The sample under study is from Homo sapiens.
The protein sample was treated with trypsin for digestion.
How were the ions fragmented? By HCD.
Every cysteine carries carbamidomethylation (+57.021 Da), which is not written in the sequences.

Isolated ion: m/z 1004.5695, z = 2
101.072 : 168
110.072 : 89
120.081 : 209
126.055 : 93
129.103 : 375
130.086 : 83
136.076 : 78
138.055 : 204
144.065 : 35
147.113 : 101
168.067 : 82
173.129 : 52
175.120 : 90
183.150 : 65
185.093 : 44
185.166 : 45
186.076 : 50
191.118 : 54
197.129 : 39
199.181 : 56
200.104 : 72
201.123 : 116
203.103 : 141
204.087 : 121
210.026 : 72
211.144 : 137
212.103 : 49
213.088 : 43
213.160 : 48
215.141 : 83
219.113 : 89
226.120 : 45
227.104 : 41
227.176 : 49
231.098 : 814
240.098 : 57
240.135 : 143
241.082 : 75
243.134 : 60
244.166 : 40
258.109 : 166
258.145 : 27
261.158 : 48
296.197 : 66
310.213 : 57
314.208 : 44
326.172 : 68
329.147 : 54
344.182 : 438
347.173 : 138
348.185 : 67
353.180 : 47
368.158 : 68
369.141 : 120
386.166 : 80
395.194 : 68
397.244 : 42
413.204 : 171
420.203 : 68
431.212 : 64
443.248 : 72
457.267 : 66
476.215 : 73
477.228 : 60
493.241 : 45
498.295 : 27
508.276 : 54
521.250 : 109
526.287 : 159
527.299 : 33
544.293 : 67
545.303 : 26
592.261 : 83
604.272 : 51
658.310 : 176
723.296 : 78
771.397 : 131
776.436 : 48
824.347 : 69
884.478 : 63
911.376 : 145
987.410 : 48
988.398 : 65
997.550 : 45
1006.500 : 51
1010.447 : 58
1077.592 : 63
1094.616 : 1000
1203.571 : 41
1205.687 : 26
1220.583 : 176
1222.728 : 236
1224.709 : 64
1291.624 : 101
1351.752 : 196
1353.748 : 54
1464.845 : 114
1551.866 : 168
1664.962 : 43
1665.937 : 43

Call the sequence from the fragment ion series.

A precursor at m/z 1004.5695 with charge 2+ means a neutral mass of 2007.124 Da.

The y ions, taken from the C-terminus, build up from water plus a proton (19.018):
y1 175.120: +156.102 = R
y? 420.203: +245.083 = tentatively M + N, order unknown
y? 521.250: +101.047 = T
y? 658.310: +137.060 = H
y? 771.397: +113.087 = L/I
y? 884.478: +113.081 = L/I
y? 997.550: +113.072 = L/I
y? 1094.616: +97.066 = P
y? 1351.752: +257.136 = tentatively A + W, or E + K, or R + T, order unknown
y? 1464.845: +113.093 = L/I
y? 1551.866: +87.021 = S
y? 1664.962: +113.096 = L/I
From the final y ion to the full peptide (MH+): 343.17 = a stretch that the mass alone does not identify

b ions read from the N-terminal end; the starting point is a proton (1.007):
b2 231.098: +230.091 = tentatively E + T, or M + V, order unknown
b3 344.182: +113.084 = L/I
b4 457.267: +113.085 = L/I
b5 544.293: +87.026 = S

These steps get as far as <gap 230.091>LLSL<gap 257.136>PLLLHT<gap 245.083>R, leaving the gaps open. L is written for L/I.

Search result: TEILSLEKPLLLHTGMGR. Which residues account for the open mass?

230.091 = TE (calculated 230.090)
257.136 = EK (calculated 257.138)
245.083 = GMG (calculated 245.083)
Calculated mass 2007.119 Da; observed 2007.124 Da.

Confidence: confident
Marked peaks:
175.120 → y1
420.203 → y4
521.250 → y5
658.310 → y6
771.397 → y7
884.478 → y8
997.550 → y9
1094.616 → y10
1351.752 → y12
1464.845 → y13
1551.866 → y14
776.436 → y14^2+
1664.962 → y15
231.098 → b2
344.182 → b3
457.267 → b4
544.293 → b5
1077.592 → y10-17
1205.687 → y11-17
213.088 → b2-18
326.172 → b3-18
526.287 → b5-18
203.103 → a2
173.129 → int(LS-28)
183.150 → int(PL-28)
199.181 → int(IL-28)
201.123 → int(LS)
211.144 → int(PL)
215.141 → int(EI-28)
227.176 → int(IL)
240.135 → int(EK-18)
243.134 → int(EI)
258.145 → int(EK)
296.197 → int(ILS-18)
314.208 → int(ILS)
443.248 → int(EILS)
110.072 → imm. H